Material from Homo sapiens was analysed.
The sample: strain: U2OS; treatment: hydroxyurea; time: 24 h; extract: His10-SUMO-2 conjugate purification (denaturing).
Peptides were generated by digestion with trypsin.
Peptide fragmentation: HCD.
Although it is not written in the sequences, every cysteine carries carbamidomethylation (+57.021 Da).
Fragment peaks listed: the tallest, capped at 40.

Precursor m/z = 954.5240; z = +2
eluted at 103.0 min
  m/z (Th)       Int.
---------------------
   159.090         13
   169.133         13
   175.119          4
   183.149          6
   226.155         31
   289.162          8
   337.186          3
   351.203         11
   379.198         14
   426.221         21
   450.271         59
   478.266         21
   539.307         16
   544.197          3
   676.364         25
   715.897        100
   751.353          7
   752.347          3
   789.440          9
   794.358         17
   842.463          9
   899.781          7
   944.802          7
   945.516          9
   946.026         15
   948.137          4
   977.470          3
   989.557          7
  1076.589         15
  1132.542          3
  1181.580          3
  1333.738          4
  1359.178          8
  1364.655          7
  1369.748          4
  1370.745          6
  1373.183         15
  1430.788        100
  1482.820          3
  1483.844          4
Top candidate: (pyro)-QIGPVPGSLSSLLHLHNR (confidence 99%)
Precursor error: -2.2 ppm | From protein: Cyclic AMP-responsive element-binding protein 5 (CREB5, Q02930) | Location: 153-170 | Protein's organism: Homo sapiens | Measured neutral mass: 1907.033 Da | Order not fixed by the main ion series: Q1-I2, G3-P4, G7-L9, S11-L13
Labelled peaks: 175.119 = y1 | 289.162 = y2 | 426.221 = y3 | 539.307 = y4 | 676.364 = y5 | 989.557 = y8 | 1076.589 = y9 | 1333.738 = y12 | 1430.788 = y13 | 715.897 = y13^2+ | 842.463 = y16^2+ | 379.198 = b4 | 478.266 = b5 | 1369.748 = b14 | 1482.820 = b15 | 351.203 = a4 | 450.271 = a5 | 945.516 = p-18^2+ | 946.026 = p-18^2+ iso1 | 1370.745 = b14 iso1